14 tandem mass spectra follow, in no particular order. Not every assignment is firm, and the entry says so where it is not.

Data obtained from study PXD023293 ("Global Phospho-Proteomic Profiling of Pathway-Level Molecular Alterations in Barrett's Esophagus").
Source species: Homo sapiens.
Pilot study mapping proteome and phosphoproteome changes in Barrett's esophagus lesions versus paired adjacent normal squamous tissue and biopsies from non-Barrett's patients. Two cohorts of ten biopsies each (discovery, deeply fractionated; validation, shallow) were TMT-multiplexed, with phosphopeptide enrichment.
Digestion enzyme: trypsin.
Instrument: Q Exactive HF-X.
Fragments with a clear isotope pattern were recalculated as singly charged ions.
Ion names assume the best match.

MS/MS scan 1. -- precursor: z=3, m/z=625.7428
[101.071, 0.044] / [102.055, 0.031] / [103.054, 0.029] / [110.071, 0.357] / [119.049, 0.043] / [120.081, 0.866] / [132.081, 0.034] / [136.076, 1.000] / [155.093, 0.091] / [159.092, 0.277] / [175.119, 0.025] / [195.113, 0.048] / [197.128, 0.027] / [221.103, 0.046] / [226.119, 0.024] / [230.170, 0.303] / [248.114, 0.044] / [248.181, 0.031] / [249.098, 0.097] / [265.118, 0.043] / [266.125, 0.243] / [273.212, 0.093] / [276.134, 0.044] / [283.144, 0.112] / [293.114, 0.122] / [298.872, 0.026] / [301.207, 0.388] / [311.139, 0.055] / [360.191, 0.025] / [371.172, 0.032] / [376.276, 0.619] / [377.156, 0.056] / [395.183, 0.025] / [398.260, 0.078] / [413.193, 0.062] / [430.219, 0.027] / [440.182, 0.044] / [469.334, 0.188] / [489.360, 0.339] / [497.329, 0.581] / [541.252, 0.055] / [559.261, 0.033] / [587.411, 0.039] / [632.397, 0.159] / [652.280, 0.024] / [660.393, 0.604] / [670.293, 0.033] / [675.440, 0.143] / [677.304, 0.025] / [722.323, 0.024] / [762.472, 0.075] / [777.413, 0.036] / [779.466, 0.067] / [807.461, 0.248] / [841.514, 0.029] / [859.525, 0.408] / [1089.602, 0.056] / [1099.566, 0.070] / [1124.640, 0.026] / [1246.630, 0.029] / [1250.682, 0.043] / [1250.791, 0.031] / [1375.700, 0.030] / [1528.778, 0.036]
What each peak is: -
Suggested sequence: no reliable match

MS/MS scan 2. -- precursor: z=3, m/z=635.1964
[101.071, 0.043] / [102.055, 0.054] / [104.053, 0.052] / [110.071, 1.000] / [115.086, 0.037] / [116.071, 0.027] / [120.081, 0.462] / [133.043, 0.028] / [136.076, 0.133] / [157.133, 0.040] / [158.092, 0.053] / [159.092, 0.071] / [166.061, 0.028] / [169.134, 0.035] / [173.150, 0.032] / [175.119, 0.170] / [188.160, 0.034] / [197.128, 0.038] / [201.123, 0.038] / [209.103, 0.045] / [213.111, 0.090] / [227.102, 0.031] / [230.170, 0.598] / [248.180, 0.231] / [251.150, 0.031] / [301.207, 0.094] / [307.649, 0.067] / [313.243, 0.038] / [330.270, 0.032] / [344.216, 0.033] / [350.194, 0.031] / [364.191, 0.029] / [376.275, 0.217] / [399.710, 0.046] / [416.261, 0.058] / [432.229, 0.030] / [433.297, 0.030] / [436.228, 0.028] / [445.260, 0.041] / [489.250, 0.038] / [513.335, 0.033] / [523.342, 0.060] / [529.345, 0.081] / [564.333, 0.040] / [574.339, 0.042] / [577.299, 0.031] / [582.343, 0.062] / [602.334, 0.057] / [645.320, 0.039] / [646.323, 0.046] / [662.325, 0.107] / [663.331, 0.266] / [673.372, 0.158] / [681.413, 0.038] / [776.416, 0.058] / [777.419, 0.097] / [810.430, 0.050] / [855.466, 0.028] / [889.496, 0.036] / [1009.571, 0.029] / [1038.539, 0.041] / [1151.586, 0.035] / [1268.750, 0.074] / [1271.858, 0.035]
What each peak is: -
Suggested sequence: no peptide assigned

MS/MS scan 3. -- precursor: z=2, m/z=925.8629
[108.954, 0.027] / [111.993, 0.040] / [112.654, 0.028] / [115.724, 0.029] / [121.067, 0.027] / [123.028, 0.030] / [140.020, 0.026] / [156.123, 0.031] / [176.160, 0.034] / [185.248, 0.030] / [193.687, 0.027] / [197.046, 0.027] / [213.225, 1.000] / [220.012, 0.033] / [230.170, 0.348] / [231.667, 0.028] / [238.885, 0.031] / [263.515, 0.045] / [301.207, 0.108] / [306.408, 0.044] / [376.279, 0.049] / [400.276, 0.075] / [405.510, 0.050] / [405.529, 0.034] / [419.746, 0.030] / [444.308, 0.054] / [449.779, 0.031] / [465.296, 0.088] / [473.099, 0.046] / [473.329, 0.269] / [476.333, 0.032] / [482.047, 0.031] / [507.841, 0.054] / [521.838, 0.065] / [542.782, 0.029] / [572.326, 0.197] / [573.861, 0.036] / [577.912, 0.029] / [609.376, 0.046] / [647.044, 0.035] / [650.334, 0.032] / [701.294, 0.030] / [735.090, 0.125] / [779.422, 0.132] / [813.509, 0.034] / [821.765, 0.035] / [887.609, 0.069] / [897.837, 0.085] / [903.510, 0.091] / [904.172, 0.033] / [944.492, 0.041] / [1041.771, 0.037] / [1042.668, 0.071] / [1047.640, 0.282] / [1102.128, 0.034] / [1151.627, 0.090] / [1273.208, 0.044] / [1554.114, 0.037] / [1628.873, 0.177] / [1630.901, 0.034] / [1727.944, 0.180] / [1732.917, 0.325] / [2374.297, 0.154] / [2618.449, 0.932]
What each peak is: -
Suggested sequence: no reliable match

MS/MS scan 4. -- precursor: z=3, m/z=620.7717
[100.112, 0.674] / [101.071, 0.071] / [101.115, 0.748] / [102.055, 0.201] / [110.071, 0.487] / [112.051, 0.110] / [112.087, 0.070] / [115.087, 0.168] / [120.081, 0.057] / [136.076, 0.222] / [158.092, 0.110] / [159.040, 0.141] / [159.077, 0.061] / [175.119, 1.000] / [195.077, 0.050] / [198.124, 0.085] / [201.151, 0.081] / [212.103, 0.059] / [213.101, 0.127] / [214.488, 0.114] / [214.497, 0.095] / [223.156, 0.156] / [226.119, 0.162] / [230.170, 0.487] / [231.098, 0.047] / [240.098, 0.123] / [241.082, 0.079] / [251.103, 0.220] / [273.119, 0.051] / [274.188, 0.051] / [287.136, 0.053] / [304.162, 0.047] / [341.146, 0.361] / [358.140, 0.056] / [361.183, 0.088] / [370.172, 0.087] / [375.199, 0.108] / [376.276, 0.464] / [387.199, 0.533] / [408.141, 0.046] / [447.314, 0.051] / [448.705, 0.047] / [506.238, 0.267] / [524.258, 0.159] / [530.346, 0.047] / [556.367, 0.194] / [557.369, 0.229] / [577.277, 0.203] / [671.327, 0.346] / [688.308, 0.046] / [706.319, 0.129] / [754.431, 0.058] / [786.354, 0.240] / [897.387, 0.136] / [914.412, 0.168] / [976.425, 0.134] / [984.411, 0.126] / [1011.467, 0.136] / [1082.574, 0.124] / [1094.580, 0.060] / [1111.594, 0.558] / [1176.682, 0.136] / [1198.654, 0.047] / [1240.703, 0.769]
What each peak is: -
Suggested sequence: no peptide assigned

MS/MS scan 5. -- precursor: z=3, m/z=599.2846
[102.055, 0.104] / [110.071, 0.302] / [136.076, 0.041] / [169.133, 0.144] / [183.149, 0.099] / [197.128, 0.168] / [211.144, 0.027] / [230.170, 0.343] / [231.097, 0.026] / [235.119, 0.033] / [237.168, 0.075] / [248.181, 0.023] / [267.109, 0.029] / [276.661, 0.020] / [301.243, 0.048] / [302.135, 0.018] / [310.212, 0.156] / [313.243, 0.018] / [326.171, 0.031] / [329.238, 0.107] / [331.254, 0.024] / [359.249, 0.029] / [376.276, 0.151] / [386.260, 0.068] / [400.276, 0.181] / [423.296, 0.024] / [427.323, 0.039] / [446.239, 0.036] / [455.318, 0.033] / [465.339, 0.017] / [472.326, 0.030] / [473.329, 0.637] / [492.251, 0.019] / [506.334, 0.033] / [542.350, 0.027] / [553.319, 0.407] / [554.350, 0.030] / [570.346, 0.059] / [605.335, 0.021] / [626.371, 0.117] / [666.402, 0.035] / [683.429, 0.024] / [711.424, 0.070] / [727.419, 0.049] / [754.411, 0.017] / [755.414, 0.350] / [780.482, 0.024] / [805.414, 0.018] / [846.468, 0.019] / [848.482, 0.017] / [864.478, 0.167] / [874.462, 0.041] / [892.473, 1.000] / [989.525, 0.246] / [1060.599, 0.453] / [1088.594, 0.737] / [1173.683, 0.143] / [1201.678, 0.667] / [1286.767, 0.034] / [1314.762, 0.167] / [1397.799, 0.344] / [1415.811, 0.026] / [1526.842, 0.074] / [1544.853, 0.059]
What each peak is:
mz,ion
492.25,b2
605.34,b3
805.41,b5
102.06,immonium E
136.08,immonium Y
230.17,tag ion
Suggested sequence: [TMT6plex]-MMIAEAYQSM[Oxidation]YGR, 85%

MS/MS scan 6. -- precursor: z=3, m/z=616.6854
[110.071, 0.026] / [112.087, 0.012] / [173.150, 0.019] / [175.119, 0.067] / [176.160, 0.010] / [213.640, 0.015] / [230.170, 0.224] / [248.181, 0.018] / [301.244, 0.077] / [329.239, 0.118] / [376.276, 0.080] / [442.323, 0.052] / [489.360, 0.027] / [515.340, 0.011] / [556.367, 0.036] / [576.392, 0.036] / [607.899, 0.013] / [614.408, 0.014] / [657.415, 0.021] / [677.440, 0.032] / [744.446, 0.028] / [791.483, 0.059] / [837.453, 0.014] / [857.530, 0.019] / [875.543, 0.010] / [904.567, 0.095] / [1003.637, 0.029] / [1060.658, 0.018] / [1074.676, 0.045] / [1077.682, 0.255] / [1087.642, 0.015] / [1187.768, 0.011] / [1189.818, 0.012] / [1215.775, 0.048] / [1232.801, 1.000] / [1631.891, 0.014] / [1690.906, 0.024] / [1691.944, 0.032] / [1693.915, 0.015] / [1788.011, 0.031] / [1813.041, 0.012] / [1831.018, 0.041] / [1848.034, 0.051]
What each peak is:
mz,ion
175.12,y1
1087.64,b5
837.45,b10(2+)
1848.03,precursor
112.09,immonium R-NH3
230.17,tag ion
Suggested sequence: [TMT6plex]-K[TMT6plex]LEEELEGMRR, 60%; or [TMT6plex]-VQVEC[Carbamidomethyl]SRGVDIK[TMT6plex], 10%

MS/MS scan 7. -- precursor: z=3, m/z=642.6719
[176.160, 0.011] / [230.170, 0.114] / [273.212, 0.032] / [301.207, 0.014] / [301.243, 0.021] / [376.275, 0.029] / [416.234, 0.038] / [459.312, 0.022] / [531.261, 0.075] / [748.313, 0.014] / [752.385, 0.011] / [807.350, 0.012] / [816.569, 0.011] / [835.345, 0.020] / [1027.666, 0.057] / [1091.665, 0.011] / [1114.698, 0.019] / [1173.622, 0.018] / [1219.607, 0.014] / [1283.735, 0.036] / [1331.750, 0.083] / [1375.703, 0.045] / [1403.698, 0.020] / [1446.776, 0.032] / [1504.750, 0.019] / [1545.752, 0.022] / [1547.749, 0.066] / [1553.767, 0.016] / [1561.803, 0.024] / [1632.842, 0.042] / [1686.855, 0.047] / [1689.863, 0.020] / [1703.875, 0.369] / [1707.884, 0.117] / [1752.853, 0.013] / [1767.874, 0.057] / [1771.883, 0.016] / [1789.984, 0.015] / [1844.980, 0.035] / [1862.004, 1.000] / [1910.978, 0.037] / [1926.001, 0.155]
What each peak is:
mz,ion
376.28,y1
1091.67,y5
301.21,b1
416.23,b2
531.26,b3
748.31,b5
835.35,b6
1403.70,b9
459.31,y2-CH4SO
816.57,y3-CH4SO
1027.67,y5-CH4SO
1114.70,y6-CH4SO
1331.75,y8-CH4SO
1446.78,y9-CH4SO
1561.80,y10-CH4SO
273.21,a1
807.35,a6
1375.70,a9
1926.00,precursor
230.17,tag ion
Suggested sequence: [TMT6plex]-ADDGC[Carbamidomethyl]SPNK[TMT6plex]M[Oxidation]K[TMT6plex], 90%

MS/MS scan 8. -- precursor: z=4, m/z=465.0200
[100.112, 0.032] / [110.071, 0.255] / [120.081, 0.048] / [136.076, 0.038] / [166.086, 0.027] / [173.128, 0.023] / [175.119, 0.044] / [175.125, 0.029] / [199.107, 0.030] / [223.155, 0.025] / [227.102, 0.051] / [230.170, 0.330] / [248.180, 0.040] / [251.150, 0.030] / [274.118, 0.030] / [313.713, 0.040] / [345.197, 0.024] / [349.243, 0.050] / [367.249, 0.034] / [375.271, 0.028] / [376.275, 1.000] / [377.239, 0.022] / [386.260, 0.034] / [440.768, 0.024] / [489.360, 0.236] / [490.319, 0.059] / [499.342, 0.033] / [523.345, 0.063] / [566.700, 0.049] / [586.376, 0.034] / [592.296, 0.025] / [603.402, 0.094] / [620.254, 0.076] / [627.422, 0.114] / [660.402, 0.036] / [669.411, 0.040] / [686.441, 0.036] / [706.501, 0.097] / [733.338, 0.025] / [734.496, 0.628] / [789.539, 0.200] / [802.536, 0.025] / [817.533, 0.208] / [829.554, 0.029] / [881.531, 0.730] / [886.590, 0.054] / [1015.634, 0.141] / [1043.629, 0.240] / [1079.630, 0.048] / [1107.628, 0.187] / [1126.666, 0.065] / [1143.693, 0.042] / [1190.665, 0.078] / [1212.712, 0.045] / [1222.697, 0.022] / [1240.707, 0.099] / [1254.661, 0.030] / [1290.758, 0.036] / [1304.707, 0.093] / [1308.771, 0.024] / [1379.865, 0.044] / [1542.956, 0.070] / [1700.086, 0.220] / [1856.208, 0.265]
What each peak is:
mz,ion
376.28,y1
489.36,y2
603.40,y3
377.24,b1
734.50,b2
881.53,b3
1107.63,b5
1254.66,b6
586.38,y3-NH3
686.44,y4-CH4SO
817.53,b3-CH4SO
1043.63,b5-CH4SO
1190.67,b6-CH4SO
1304.71,b7-CH4SO
349.24,a1
706.50,a2
1079.63,a5
199.11,internal PE-CO
227.10,internal PE
120.08,immonium F
230.17,tag ion
Suggested sequence: [TMT6plex]-FK[TMT6plex]M[Oxidation]PEM[Oxidation]NIK[TMT6plex], 99%

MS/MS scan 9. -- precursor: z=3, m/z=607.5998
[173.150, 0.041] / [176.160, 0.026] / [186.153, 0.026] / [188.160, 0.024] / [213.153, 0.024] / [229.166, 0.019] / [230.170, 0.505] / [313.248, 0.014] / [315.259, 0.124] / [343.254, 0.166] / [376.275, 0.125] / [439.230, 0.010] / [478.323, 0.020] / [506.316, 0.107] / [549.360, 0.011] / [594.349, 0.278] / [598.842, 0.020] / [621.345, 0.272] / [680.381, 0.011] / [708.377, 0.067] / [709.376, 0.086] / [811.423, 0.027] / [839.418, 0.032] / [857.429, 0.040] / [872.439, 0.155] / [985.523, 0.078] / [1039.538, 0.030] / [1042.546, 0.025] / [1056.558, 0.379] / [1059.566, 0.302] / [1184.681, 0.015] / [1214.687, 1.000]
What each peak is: -
Suggested sequence: no reliable match

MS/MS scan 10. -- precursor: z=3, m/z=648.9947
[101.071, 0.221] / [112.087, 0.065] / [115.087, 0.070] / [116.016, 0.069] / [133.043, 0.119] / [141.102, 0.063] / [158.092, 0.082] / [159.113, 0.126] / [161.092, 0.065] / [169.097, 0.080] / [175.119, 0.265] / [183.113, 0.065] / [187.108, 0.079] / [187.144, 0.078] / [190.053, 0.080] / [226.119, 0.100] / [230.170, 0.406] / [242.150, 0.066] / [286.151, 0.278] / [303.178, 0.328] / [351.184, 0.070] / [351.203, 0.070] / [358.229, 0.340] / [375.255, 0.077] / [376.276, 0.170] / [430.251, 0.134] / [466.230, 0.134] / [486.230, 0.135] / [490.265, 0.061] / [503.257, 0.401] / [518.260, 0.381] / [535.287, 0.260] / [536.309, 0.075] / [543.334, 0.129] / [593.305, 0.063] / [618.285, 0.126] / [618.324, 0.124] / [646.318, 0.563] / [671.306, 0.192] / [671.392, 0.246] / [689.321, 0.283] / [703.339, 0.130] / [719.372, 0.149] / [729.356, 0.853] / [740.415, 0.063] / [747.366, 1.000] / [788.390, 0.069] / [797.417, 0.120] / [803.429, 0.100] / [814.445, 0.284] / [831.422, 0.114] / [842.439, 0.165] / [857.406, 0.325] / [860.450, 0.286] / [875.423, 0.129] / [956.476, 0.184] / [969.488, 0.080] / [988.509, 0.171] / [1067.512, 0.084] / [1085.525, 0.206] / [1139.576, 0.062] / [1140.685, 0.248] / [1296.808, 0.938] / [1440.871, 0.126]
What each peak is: -
Suggested sequence: not identified

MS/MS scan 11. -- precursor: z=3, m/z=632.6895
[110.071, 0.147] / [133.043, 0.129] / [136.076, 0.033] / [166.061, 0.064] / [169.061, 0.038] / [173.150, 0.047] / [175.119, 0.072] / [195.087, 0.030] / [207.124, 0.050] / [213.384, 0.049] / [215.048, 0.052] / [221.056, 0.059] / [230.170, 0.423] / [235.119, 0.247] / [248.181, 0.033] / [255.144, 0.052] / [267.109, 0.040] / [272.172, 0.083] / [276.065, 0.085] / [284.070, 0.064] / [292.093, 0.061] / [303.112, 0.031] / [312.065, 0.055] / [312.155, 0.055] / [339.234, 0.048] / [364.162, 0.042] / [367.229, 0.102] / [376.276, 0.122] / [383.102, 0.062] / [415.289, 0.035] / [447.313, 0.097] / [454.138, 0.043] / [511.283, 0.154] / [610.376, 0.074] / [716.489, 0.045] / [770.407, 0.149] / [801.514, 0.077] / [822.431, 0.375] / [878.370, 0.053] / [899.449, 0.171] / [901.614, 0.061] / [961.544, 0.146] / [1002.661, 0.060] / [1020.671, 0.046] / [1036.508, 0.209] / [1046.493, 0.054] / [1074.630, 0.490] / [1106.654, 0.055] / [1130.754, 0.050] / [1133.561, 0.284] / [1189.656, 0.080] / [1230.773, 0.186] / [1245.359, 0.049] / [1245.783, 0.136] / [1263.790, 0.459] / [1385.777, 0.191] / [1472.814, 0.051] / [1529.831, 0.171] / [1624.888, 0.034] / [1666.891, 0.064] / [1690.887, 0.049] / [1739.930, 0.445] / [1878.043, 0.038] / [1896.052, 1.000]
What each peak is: -
Suggested sequence: not identified

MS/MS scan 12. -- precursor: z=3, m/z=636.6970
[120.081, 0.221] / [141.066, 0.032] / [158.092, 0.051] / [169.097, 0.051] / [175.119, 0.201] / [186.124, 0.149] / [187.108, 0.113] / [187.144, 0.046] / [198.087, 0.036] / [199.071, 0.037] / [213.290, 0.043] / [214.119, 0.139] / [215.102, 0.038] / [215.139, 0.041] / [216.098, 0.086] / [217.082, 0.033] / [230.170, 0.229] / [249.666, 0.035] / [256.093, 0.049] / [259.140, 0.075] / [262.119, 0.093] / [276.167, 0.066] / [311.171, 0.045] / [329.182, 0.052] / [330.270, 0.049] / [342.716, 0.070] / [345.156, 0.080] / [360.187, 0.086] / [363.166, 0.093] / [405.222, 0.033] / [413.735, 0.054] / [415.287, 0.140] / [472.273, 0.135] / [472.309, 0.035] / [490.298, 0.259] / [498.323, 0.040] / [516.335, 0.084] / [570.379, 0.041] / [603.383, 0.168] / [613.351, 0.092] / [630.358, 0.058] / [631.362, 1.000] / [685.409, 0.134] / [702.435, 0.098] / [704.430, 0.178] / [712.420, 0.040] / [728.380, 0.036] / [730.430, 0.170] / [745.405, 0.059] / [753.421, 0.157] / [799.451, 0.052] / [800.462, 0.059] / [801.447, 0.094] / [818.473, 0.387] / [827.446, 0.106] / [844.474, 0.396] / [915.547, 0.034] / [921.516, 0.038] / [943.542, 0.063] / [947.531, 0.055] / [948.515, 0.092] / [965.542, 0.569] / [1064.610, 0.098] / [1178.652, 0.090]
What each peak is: -
Suggested sequence: no peptide assigned

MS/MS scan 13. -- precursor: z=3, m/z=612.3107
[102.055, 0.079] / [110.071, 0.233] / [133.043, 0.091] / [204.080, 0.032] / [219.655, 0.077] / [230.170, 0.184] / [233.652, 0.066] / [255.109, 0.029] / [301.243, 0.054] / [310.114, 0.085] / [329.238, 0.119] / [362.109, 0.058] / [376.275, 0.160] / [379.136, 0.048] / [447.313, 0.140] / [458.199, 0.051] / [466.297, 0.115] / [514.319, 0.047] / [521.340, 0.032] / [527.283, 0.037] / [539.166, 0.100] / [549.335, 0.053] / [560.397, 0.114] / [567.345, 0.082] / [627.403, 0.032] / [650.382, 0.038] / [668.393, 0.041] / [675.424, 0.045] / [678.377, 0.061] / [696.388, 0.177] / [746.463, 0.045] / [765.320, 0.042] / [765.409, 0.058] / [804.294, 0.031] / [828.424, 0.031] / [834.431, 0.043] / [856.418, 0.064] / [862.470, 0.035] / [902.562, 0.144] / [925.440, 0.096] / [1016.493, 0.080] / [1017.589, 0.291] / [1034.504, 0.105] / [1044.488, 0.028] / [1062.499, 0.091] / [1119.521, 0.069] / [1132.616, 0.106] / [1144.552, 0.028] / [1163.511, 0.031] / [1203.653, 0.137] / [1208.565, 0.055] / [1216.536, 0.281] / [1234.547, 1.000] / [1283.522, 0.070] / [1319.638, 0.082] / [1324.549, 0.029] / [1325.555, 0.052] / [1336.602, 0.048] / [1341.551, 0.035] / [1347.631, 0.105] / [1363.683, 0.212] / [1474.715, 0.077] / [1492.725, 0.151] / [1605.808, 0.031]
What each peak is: -
Suggested sequence: no confident match

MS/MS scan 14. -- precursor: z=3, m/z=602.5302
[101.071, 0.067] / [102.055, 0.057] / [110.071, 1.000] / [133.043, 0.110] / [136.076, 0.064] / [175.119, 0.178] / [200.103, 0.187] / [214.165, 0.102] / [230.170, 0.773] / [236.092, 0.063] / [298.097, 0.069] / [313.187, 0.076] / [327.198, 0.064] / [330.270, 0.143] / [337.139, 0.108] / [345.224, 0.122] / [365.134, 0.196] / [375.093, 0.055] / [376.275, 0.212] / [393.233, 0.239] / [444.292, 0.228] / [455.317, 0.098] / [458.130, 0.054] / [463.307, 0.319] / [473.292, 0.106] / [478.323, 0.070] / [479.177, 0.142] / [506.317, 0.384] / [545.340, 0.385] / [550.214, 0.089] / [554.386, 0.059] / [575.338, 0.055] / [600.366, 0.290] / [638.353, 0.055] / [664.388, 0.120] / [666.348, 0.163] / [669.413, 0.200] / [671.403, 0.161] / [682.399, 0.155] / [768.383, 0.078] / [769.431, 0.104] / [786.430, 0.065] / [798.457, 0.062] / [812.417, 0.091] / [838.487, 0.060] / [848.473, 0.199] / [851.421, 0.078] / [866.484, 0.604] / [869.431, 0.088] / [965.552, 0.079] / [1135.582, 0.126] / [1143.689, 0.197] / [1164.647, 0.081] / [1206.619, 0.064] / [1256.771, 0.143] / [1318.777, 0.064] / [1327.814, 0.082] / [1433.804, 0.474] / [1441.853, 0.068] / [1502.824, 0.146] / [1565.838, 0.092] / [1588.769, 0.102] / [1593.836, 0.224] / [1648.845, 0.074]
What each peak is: -
Suggested sequence: unassigned